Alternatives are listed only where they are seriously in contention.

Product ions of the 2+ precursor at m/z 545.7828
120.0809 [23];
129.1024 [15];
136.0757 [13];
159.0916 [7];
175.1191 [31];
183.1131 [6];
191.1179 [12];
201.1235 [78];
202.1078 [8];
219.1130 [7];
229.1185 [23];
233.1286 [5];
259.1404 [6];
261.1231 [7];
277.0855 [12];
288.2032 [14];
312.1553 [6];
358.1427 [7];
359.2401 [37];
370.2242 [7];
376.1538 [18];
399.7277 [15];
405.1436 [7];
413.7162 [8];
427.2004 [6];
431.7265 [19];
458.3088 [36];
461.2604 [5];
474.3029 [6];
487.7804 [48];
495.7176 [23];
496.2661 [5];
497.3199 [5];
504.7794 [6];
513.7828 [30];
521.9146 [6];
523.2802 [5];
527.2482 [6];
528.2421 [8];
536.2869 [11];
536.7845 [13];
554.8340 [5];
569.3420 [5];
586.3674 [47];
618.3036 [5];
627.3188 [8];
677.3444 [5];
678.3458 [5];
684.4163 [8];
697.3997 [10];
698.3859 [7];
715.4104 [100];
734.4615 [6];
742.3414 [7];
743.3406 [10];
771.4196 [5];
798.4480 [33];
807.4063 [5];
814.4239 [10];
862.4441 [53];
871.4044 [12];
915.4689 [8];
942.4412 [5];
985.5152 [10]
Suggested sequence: DLM[Oxidation]EQVALR 99%
Elemental formula: C45H79N13O16S
Calculated monoisotopic mass: 1089.5488 Da
Mass error: +2.0 ppm
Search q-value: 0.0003
Protein's organism: Homo sapiens
Observed mass: 1089.551 Da
Ion assignments:
y1+ 175.1191
a2+ 201.1235
b2+ 229.1185
int M[Oxidation]E 277.0855
y2+ 288.2032
b3-CH4SO+ 312.1553
b3-H2O+ 358.1427
y3+ 359.2401
b3+ 376.1538
y7-CH4SO++ 399.7277
int M[Oxidation]EQ 405.1436
y7++ 431.7265
y4+ 458.3088
precursor-CH4SO++ 513.7828
y5-NH3+ 569.3420
y5+ 586.3674
y6-H2O+ 697.3997
y6-NH3+ 698.3859
y6+ 715.4104
y7-CH4SO+ 798.4480
y7+ 862.4441

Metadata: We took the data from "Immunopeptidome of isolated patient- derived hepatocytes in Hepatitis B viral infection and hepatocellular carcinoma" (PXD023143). The sample under study is from Homo sapiens. Recorded for this sample: extract: HLA-I bound peptides (immunoprecipitation). The peptides were not produced by a protease digestion step. Instrument = Orbitrap Fusion Lumos; fragmentation = HCD.